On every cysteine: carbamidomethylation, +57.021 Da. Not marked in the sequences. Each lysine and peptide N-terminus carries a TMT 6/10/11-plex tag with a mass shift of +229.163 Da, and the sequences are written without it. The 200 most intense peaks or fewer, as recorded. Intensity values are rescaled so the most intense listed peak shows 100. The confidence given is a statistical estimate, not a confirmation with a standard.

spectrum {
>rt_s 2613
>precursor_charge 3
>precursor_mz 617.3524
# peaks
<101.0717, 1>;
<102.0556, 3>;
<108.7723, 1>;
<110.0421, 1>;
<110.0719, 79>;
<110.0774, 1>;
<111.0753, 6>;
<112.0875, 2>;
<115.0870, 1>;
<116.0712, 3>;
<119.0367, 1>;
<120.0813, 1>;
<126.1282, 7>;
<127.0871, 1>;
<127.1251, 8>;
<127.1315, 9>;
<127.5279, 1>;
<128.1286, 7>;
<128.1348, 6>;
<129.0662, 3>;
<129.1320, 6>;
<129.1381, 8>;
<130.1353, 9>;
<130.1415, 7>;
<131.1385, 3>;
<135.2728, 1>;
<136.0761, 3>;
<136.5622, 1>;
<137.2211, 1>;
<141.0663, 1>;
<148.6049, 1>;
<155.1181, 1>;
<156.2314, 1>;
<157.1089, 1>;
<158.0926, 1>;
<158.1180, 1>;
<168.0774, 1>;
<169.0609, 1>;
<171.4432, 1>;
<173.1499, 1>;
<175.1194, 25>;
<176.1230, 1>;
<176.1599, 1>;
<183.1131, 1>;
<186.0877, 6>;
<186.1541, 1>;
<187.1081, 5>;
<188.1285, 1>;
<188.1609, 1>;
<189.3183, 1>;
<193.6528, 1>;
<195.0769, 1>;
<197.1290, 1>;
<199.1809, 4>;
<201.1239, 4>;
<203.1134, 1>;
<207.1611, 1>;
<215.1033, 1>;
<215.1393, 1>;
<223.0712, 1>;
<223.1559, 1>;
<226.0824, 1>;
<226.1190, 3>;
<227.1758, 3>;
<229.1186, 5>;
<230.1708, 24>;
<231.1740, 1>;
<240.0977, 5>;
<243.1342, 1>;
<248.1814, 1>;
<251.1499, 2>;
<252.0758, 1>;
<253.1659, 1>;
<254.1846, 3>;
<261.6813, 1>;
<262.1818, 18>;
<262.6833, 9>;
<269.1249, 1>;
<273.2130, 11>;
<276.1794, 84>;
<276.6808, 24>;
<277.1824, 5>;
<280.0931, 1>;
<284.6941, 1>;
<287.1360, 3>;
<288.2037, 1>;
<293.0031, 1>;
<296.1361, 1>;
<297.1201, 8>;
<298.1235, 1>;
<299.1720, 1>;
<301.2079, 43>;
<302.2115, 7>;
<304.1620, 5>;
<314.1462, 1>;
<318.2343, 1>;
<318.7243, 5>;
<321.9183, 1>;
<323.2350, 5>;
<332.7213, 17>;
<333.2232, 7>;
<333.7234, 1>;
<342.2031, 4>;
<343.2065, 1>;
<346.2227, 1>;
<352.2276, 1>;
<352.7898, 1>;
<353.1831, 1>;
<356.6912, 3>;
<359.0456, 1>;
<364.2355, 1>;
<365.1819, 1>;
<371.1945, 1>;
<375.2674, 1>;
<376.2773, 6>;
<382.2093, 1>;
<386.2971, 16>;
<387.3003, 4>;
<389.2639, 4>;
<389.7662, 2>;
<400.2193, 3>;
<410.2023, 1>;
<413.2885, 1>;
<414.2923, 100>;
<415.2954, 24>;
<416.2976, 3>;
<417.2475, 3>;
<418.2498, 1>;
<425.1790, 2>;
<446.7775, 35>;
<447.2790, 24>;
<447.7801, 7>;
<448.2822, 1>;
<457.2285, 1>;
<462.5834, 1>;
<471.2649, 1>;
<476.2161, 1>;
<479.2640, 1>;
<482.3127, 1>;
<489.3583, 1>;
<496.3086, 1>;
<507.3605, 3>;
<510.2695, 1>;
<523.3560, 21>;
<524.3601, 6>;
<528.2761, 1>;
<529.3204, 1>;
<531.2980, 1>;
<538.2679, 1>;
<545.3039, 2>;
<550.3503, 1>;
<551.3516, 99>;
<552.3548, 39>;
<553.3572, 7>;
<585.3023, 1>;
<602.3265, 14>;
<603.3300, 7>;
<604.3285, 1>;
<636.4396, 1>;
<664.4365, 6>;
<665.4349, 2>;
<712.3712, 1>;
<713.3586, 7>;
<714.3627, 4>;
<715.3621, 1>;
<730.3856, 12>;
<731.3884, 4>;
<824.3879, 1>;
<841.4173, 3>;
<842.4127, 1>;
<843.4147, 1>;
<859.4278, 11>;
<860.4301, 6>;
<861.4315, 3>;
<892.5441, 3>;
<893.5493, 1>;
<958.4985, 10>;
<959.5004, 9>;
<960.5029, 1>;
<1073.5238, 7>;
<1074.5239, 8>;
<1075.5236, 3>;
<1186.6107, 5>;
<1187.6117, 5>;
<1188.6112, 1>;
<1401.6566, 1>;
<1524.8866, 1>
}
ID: AIHILDVEQGQLER
Confidence: confident, 99%
Modified residues: only the fixed ones
Chemical formula: C78[13C]4H137N22[15N]O25
Theoretical neutral mass: 1849.0261 Da
Explained intensity: 88%
Bonds covered: 13 of 13
Species: Mus musculus
Residues whose order the peaks leave open: none
Labelled peaks:
  414.2923 b2+
  551.3516 b3+
  276.1794 b3++
  110.0719 H immonium
  301.2079 b1+
  552.3548 b3+ 13C
  446.7775 b6++
  175.1194 y1+
  230.1708 cleaved tag
  415.2954 b2+ 13C
  276.6808 b3++ 13C
  447.2790 b6++ 13C
  523.3560 a3+
  332.7213 b4++
  386.2971 a2+
  602.3265 y5+
  730.3856 y6+
  859.4278 y7+
  273.2130 a1+
  958.4985 y8+
  127.1315 reporter
  959.5004 y8+ 13C
  130.1353 reporter
  127.1251 reporter
  1074.5239 y9+ 13C
  129.1381 reporter
  713.3586 y6-NH3+
  302.2115 b1+ 13C
  126.1282 reporter
  447.7801 b6++ 13C2
  333.2232 b4++ 13C
  130.1415 reporter
  553.3572 b3+ 13C2
  1073.5238 y9+
  128.1286 reporter
  603.3300 y5+ 13C
  128.1348 reporter
  129.1320 reporter
  860.4301 y7+ 13C
  664.4365 b4+
  524.3601 a3+ 13C
  186.0877 internal QG
  111.0753 H immonium 13C
  1186.6107 y10+
  304.1620 y2+
  277.1824 b3++ 13C2
  187.1081 internal DV-CO
  1187.6117 y10+ 13C
  229.1186 internal LD
  731.3884 y6+ 13C
  387.3003 a2+ 13C
  199.1809 internal IL-CO
  714.3627 y6-NH3+ 13C
  342.2031 internal ILD
  201.1239 internal LD-CO
  389.2639 b5++
  131.1385 reporter
  841.4173 y7-H2O+
  861.4315 y7+ 13C2
  892.5441 b6+
  102.0556 E immonium
  417.2475 y3+
  356.6912 y6-H2O++
  227.1758 internal IL
  416.2976 b2+ 13C2
  400.2193 y3-NH3+
  287.1360 y2-NH3+
  1075.5236 y9+ 13C2
  112.0875 R-NH3 immonium
  545.3039 y4+
  389.7662 b5++ 13C
  665.4349 b4+ 13C
  251.1499 internal IH
  314.1462 internal QGQ
  158.0926 y1-NH3+
  712.3712 y6-H2O+
  448.2822 b6++ 13C3
  215.1393 internal LE-CO
  715.3621 y6-NH3+ 13C2
  585.3023 y5-NH3+
  101.0717 Q immonium
  176.1230 y1+ 13C
  893.5493 b6+ 13C
  1188.6112 y10+ 13C2
  960.5029 y8+ 13C2
  636.4396 a4+
  243.1342 internal LE
  231.1740 cleaved tag 13C
  604.3285 y5+ 13C2
  215.1033 internal DV
  479.2640 internal HILD
  371.1945 internal QLE
  418.2498 y3+ 13C
  457.2285 internal LDVE
  343.2065 internal ILD 13C
  528.2761 y4-NH3+
  496.3086 b7++
  223.1559 internal IH-CO
  353.1831 internal QLE-H2O
  299.1720 internal GQL
  364.2355 internal IHI
  157.1089 y1-H2O+
  333.7234 b4++ 13C2

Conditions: The sample was sourced from Mus musculus. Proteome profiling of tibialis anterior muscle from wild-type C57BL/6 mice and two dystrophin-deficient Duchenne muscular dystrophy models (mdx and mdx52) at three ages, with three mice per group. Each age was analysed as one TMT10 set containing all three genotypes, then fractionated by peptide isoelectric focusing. Conditions of this sample: strain: C57BL/6 background; material: tibialis anterior muscle; health: mixed: healthy and Duchenne muscular dystrophy models; time: 80 weeks of age; multiplexed genotypes: wild type, mdx, mdx52 (3 mice each); fraction: IEF fraction 66. Proteins were cut into peptides with trypsin. Note that the data were acquired on Q Exactive with HCD fragmentation.